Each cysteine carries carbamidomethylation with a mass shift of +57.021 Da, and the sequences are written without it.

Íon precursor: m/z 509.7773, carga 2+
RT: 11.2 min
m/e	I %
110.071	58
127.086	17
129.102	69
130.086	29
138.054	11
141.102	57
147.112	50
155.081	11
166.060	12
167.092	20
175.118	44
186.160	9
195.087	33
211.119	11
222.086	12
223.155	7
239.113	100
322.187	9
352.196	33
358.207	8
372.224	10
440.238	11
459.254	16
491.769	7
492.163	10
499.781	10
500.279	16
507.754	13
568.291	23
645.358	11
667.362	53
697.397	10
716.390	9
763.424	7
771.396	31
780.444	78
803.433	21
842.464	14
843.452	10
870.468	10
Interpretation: THLVQHQR - 99%
Modifications: none
Elemental formula: C43H71N17O12
Calculated monoisotopic mass: 1017.5468 Da
Precursor error: -6.6 ppm
Matched intensity: 46%
Bond coverage: 7 of 7
Neutral mass: 1017.540 Da
Labelled peaks: b2 at 239.113 | y6 at 780.444 | Imm-H at 110.071 | y5 at 667.362 | y1 at 175.118 | b3 at 352.196 | y4 at 568.291 | y7 2+ at 459.254 | y3 at 440.238 | a2 at 211.119 | b6 at 716.390 | y6-NH3 at 763.424

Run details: The sample was taken from Homo sapiens. Fragmented by HCD.